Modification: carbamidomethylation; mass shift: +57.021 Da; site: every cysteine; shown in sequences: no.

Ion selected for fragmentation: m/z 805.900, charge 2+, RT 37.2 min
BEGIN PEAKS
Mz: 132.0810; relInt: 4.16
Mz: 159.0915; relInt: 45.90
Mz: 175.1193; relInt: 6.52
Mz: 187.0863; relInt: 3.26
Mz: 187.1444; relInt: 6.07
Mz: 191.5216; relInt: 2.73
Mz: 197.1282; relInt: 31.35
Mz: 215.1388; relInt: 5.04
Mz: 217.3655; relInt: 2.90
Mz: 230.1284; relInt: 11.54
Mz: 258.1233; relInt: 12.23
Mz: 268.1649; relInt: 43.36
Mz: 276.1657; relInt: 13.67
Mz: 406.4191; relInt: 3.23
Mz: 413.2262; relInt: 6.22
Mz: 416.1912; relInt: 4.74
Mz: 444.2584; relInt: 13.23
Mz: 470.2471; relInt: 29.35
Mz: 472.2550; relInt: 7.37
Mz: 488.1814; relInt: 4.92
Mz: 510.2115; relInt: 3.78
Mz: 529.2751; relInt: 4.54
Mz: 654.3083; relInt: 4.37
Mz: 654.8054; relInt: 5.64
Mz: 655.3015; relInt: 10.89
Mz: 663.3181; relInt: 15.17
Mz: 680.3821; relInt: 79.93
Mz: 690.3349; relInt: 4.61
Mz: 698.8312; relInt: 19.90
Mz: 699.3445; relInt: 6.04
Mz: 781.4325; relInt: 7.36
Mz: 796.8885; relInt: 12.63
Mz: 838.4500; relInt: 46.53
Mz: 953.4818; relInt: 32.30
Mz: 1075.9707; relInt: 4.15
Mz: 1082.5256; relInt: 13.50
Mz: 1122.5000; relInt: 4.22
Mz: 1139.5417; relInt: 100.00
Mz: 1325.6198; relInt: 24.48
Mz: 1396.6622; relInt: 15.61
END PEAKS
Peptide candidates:
- LTAWGEDGTPLGHTR (confidence 99%)
Modified residues: none; Chemical formula: C70H107N21O23; Calculated monoisotopic mass: 1609.7849 Da; Matched intensity: 92%; From protein: WD repeat-containing protein 53 (WDR53, Q7Z5U6); Position in protein: 33-47; Organism: Homo sapiens
Assignments:
BEGIN PEAKS
Mz: 132.0810; relInt: 4.16; annotation: ?
Mz: 159.0915; relInt: 45.90; annotation: imm W
Mz: 175.1193; relInt: 6.52; annotation: y1
Mz: 187.0863; relInt: 3.26; annotation: ?
Mz: 187.1444; relInt: 6.07; annotation: a2
Mz: 191.5216; relInt: 2.73; annotation: ?
Mz: 197.1282; relInt: 31.35; annotation: b2-H2O
Mz: 215.1388; relInt: 5.04; annotation: b2
Mz: 217.3655; relInt: 2.90; annotation: ?
Mz: 230.1284; relInt: 11.54; annotation: internal AW-CO
Mz: 258.1233; relInt: 12.23; annotation: internal AW
Mz: 268.1649; relInt: 43.36; annotation: b3-H2O
Mz: 276.1657; relInt: 13.67; annotation: y2
Mz: 406.4191; relInt: 3.23; annotation: ?
Mz: 413.2262; relInt: 6.22; annotation: y3
Mz: 416.1912; relInt: 4.74; annotation: internal TAWG
Mz: 444.2584; relInt: 13.23; annotation: a4
Mz: 470.2471; relInt: 29.35; annotation: y4
Mz: 472.2550; relInt: 7.37; annotation: b4
Mz: 488.1814; relInt: 4.92; annotation: ?
Mz: 510.2115; relInt: 3.78; annotation: ?
Mz: 529.2751; relInt: 4.54; annotation: b5
Mz: 654.3083; relInt: 4.37; annotation: y12-H2O++
Mz: 654.8054; relInt: 5.64; annotation: y12-NH3++
Mz: 655.3015; relInt: 10.89; annotation: ?
Mz: 663.3181; relInt: 15.17; annotation: y12++
Mz: 680.3821; relInt: 79.93; annotation: y6
Mz: 690.3349; relInt: 4.61; annotation: ?
Mz: 698.8312; relInt: 19.90; annotation: y13++
Mz: 699.3445; relInt: 6.04; annotation: ?
Mz: 781.4325; relInt: 7.36; annotation: y7
Mz: 796.8885; relInt: 12.63; annotation: prec-H2O++
Mz: 838.4500; relInt: 46.53; annotation: y8
Mz: 953.4818; relInt: 32.30; annotation: y9
Mz: 1075.9707; relInt: 4.15; annotation: ?
Mz: 1082.5256; relInt: 13.50; annotation: y10
Mz: 1122.5000; relInt: 4.22; annotation: y11-NH3
Mz: 1139.5417; relInt: 100.00; annotation: y11
Mz: 1325.6198; relInt: 24.48; annotation: y12
Mz: 1396.6622; relInt: 15.61; annotation: y13
END PEAKS

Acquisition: Source species: Homo sapiens. The fragmentation method was HCD.